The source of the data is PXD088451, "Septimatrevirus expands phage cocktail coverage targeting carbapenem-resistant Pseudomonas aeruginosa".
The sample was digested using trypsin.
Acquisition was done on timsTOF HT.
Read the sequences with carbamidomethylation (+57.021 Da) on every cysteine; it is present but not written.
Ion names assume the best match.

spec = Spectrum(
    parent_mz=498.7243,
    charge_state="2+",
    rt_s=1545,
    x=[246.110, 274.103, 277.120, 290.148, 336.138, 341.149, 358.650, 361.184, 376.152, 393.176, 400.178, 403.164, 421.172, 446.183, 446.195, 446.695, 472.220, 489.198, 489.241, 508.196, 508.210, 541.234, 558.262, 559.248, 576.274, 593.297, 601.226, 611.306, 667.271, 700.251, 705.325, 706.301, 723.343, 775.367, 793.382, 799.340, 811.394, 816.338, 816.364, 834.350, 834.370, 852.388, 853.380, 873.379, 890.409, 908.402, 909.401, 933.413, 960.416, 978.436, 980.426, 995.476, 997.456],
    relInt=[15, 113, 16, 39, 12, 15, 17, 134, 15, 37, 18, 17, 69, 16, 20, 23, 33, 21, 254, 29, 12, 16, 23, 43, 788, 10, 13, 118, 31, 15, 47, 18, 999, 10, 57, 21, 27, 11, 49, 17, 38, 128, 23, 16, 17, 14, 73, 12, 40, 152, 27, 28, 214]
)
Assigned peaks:
a3 246.110
b3 274.103
int. EF 277.120
y2 290.148
y3 361.184
a4 393.176
b4-H2O 403.164
b4 421.172
y8-H2O++ 446.195
y8-NH3++ 446.695
y4-NH3 472.220
y4 489.241
b5 508.210
y5-H2O 558.262
y5-NH3 559.248
y5 576.274
y6-H2O 705.325
y6 723.343
y7-H2O 834.370
y7 852.388
y8 909.401
Interpretation: SGEFSQADR
Certainty: high, 99%
Monoisotopic mass: 995.4308 Da; Explained intensity: 73%; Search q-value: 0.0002; Neutral mass: 995.434 Da; Residues whose order the peaks leave open: D8-R9